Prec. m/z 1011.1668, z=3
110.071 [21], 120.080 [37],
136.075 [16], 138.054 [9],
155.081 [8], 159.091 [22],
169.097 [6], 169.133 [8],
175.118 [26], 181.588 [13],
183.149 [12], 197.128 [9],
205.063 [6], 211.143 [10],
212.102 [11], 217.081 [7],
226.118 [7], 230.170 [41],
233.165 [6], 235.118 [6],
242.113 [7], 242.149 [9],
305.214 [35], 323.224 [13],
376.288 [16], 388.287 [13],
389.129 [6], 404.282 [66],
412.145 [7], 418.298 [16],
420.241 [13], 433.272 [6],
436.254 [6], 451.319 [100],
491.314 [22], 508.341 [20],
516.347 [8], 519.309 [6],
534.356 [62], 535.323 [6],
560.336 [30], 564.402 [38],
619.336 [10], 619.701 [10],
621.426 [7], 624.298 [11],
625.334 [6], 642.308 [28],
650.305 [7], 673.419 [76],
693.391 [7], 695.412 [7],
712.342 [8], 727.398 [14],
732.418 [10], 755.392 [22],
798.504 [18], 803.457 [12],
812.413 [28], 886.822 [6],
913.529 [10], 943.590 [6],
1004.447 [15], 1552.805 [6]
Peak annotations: 451.319 -> y1, 564.402 -> y2, 798.504 -> y4, 913.529 -> y5, 404.282 -> b1, 491.314 -> b2, 642.308 -> b3, 755.392 -> b4, 812.413 -> b5, 624.298 -> b3-18, 376.288 -> a1, 727.398 -> a4, 242.149 -> internal-AVA, 389.129 -> internal-TDDG, 120.080 -> Imm-F, 159.091 -> Imm-W, 305.214 -> whole tag
Putative peptide: (tmtpro)-VSC(triox)LGVTDDGM(ox)AVATGSWDSFLK(tmtpro)
Reliability: 30%
Also possible: (tmtpro)-VSC(triox)LGVTDDGMAVATGSW(ox)DSFLK(tmtpro), 10%
The doubt is over which residue is modified.
Measured neutral mass: 3030.479 Da

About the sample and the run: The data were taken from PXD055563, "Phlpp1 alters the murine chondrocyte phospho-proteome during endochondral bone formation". The sample material stems from Mus musculus. Sample conditions: material: chondrocytes; extract: total protein (unenriched); fraction: 03. The protease here was trypsin. What were the spectra measured on? Orbitrap Fusion Lumos.